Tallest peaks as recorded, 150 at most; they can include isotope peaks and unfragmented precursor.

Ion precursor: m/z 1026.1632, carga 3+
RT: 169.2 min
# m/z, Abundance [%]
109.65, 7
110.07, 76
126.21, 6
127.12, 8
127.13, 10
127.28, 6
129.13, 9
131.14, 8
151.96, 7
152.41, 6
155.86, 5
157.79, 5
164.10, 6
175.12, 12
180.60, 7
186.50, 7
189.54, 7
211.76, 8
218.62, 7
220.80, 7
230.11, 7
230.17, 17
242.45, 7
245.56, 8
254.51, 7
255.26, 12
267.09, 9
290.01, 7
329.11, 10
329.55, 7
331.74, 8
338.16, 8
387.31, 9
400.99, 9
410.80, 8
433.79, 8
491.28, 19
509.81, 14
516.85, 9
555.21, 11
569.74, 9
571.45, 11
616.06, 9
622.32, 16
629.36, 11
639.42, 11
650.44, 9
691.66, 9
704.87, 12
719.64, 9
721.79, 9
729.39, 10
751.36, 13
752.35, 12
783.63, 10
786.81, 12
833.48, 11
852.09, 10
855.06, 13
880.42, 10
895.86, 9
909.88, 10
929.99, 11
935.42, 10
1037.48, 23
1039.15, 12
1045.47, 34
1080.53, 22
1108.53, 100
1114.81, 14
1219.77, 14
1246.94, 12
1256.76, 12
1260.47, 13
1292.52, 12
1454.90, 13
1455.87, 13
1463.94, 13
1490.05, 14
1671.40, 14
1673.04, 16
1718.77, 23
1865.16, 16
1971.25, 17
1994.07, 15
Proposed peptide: (+229.16)-NFMEQTGAHIIVSSATDMSNFYIDR [90%]
PTMs: a TMT 6/10/11-plex tag on the N-terminus
Calculated monoisotopic mass: 3075.4633 Da
Precursor mass error: +1.5 ppm
Share of listed intensity explained: 36%
Protein: Insulin-like growth factor 2 mRNA-binding protein 1 (MGAL_10B074132, A0A8B6DGX5)
Position in protein: 301-325
Organism: Mytilus galloprovincialis
Order taken from the database: N1-F2, Q5-G7, H9-I10, I11-D17, M18-D24
Fragment annotation:
175.12	y1
1045.47	y8
1718.77	y15
491.28	b2
622.32	b3
751.36	b4
1037.48	b7
1108.53	b8
1080.53	a8
110.07	immonium H
230.17	cleaved tag
127.12	tag reporter
127.13	tag reporter
129.13	tag reporter
131.14	tag reporter

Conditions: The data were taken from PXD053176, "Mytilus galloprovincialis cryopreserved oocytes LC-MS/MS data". The sample originates from Mytilus galloprovincialis. Recorded for this sample: material: oocytes; multiplexed conditions: seawater control, DMSO 1.5 M, ethylene glycol 1.5 M, each cryoprotectant with flash freezing or monitored slow freezing; fraction: 6. Proteins were proteolysed with trypsin. Measured on LTQ Orbitrap Elite.